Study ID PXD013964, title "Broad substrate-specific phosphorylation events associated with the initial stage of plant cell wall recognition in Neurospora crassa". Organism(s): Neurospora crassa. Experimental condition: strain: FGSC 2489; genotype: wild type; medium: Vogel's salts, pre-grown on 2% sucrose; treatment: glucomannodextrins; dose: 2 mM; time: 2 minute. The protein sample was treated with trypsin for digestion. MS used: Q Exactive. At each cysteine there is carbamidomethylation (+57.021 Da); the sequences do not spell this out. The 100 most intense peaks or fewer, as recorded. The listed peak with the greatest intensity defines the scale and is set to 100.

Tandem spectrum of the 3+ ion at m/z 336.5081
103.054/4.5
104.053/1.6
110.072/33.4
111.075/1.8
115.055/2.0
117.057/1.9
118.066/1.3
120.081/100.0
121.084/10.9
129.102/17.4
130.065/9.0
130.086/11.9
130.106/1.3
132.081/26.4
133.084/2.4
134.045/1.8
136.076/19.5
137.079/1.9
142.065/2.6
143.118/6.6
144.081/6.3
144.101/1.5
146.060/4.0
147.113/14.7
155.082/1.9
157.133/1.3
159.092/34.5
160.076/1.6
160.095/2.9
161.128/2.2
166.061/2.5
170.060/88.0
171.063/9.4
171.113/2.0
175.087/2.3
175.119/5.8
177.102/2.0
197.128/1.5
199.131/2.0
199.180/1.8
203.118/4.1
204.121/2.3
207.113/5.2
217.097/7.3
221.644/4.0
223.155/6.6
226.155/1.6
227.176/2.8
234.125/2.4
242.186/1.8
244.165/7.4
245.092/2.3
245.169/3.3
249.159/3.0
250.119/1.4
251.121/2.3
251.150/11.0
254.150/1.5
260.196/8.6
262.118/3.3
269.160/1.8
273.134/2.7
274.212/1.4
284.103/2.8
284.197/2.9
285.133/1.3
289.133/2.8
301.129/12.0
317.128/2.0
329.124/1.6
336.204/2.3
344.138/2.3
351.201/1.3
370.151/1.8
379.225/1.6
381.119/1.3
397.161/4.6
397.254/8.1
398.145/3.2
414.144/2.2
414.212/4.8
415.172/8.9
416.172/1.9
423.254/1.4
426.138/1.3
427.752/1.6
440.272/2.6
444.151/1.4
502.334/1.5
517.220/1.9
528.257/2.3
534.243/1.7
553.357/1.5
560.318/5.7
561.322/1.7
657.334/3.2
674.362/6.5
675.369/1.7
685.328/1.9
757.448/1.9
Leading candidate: WFNYHLK [99%]
Theoretical neutral mass: 1006.5025 Da | Bonds covered: 5 of 6 | Organism: Neurospora crassa
Ions assigned:
immonium H: 110.072
immonium H isotope: 111.075
immonium F: 120.081
immonium F isotope: 121.084
y1-H2O: 129.102
y1-NH3: 130.086
y1-H2O isotope: 130.106
immonium Y: 136.076
immonium Y isotope: 137.079
y1: 147.113
immonium W: 159.092
immonium W isotope: 160.095
y3++: 199.131
HL-CO internal: 223.155
FN-CO internal: 234.125
y2-H2O: 242.186
HL internal: 251.150
y2: 260.196
FN internal: 262.118
YH-CO internal: 273.134
YH internal: 301.129
y3: 397.254
YHL internal: 414.212
NYH internal: 415.172
NYH internal isotope: 416.172
NYHL internal: 528.257
y4: 560.318
y4 isotope: 561.322
y5-NH3: 657.334
y5: 674.362
y5 isotope: 675.369